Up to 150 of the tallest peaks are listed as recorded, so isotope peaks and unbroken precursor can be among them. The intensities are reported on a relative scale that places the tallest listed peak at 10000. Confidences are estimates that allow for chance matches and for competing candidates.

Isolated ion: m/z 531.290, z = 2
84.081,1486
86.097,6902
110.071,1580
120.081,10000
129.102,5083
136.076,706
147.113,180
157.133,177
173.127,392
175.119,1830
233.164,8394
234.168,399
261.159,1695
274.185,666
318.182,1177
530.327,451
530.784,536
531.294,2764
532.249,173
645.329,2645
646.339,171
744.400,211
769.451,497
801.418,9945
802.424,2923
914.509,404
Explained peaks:
86.097  immonium L/I
120.081  immonium F
175.119  y1
233.164  a2
234.168  a2 iso1
261.159  b2
274.185  y2
318.182  b3
645.329  y5
744.400  y6
801.418  y7
802.424  y7 iso1
914.509  y8
Top hit: FLGVNEQVR
Assignment confidence: very high
Next best: none found
Calculated monoisotopic mass: 1060.5665 Da
Share of listed intensity explained: 77%
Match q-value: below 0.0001
From protein: Erythronate-4-phosphate dehydrogenase (pdxB, Q88L20)
Protein positions: 276-284
Protein's organism: Pseudomonas putida

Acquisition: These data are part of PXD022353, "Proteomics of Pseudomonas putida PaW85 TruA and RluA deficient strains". Species: Pseudomonas putida KT2440. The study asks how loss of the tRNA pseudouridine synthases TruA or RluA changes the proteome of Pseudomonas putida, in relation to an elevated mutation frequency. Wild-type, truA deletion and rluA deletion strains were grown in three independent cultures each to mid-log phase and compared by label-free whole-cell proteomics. Experimental condition: strain: PaW85 (KT2440 isogenic); material: whole cells; genotype: truA deletion; medium: M9 glucose + casamino acids; time: mid-log phase. Enzymatic digestion was performed using trypsin. Measurements were performed with LTQ Orbitrap XL as the instrument.